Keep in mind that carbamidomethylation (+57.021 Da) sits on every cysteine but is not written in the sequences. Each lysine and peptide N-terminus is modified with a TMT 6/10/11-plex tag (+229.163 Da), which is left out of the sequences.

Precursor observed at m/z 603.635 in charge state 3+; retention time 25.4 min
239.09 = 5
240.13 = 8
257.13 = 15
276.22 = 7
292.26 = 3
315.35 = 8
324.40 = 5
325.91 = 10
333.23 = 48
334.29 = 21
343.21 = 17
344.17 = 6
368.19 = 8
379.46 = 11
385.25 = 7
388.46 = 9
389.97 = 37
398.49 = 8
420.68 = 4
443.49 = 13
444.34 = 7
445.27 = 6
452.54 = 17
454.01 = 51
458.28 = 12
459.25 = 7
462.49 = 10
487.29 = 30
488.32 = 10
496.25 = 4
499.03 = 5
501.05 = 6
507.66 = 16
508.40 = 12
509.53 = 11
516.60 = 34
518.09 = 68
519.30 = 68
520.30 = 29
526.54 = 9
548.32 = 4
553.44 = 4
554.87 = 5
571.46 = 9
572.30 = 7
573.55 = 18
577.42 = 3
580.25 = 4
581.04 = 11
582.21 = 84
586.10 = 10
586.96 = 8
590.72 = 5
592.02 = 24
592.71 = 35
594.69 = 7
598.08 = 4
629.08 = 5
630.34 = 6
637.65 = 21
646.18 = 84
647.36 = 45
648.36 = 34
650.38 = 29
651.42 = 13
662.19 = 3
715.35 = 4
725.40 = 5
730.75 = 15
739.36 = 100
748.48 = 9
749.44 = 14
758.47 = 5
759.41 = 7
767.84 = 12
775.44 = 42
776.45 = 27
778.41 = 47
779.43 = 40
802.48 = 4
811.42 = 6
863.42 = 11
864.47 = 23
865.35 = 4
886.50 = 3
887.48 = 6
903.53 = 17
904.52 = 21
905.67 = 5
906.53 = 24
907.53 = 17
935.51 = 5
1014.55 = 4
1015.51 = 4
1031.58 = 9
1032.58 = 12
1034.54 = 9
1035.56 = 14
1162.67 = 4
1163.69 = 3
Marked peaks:
y2	276.22
y3	333.23
y6++	388.46
y7++	452.54
b2	487.29
b2 iso1	488.32
y8++	516.60
b6++	518.09
y4	519.30
y4 iso1	520.30
y9-H2O++	571.46
y9++	580.25
b7++	582.21
y5-NH3	630.34
b8++	646.18
y5	647.36
b3	650.38
b3 iso1	651.42
y6	775.44
y6 iso1	776.45
b4	778.41
y7-NH3	886.50
y7	903.53
b5	906.53
b5 iso1	907.53
y8-NH3	1014.55
y8	1031.58
b6	1034.54
b7	1162.67
Top candidate: EQYQQQQQWGSR(me)
How sure: 90%
PTMs: methylation on R12 | Calculated monoisotopic mass: 1807.8804 Da | Bonds covered: 9 of 11 | Organism: Homo sapiens | Observed mass: 1807.883 Da | Order not fixed by the main ion series: E1-Q2, S11-R12

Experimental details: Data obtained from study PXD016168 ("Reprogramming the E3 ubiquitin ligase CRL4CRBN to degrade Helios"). Species of origin: Homo sapiens. Recorded for this sample: run type: fraction series; strain: Jurkat; material: cells; health: T-cell acute lymphoblastic leukemia cell line; time: 4 hours; tmt channels: vehicle (DMSO) x3, ALV1 1 µM, ALV2 1 µM; fraction: 15. For digestion, trypsin was used. Setup: Orbitrap Fusion Lumos, CID. Expect fragment mass errors of up to 0.5 m/z.